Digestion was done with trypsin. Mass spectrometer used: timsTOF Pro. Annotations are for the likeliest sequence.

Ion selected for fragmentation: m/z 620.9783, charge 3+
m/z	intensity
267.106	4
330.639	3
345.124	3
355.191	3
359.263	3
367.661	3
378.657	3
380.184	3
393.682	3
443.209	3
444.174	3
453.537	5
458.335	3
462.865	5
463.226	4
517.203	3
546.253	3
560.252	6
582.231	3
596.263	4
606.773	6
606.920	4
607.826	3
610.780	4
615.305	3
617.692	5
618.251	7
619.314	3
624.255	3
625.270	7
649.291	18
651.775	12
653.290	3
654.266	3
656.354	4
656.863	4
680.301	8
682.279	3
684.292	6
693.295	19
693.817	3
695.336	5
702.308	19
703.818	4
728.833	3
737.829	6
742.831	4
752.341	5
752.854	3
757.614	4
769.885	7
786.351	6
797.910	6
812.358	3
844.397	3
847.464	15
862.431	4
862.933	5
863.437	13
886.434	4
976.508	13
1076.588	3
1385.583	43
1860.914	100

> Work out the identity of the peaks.
y3 +IVK = 359.263, y4 +V = 458.335, y7 +C(cam)QT = 847.464, y8 +E = 976.508, y11(2+) +VHV = 656.354, y14(2+) +GPE = 797.910, y15(2+) +E = 862.431, b2 +HE = 267.106, b6 = 649.291, b7 +H = 786.351, b7(2+) = 393.682, b8(2+) +V = 443.209, b11(2+) +EC(cam)Q = 651.775, b12(2+) +T = 702.308, b12-18 = 1385.583, b12-18(2+) = 693.295, b13-18(2+) = 742.831, p-17(3+) = 615.305, p = 1860.914, internal PEVH = 463.226, internal VEC(cam)Q = 517.203, y15(2+) iso1 = 862.933

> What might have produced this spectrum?
HEGPEVHVEC(cam)QTVIVK (99%)

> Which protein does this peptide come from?
Kininogen 1 (A0A8C1X0I0, Cyprinus carpio), residues 240 to 255; number of other genes with the same peptide: 1.

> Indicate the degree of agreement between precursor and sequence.
Error -3.7 ppm vs. calculated m/z 620.9806.

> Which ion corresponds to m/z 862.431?
The ion y15(2+) accounts for m/z 862.431: the last 15 residues (EGPEVHVECQTVIVK), charge 2+.